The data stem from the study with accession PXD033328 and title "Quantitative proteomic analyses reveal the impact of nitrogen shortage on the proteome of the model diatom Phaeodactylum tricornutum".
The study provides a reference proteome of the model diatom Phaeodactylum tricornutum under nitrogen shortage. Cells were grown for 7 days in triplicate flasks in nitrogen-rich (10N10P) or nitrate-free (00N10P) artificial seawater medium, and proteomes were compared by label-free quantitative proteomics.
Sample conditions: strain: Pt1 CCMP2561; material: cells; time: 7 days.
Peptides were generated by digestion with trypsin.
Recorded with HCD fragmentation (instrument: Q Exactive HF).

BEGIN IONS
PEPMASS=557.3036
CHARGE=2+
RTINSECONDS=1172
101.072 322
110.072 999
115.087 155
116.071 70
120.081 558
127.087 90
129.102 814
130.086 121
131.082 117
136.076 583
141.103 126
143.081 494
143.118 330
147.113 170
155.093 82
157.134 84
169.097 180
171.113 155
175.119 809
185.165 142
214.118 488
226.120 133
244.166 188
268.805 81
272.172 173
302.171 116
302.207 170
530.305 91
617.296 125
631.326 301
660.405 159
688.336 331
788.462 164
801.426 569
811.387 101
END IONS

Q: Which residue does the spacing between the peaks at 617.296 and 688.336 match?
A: Taking the difference yields 71.040, in agreement with alanine (A), residue mass 71.037.

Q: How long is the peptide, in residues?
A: The peptide is 11 residues long.

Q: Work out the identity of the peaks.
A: y1 (175.12); y5 (617.30); y6 (688.34); y7 (801.43); b2 (143.08); b3 (214.12); a2 (115.09)

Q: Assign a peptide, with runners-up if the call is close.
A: AAAVLANDNVR - firm

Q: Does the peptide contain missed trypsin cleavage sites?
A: No.

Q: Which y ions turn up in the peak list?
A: y1, y5, y6 and y7.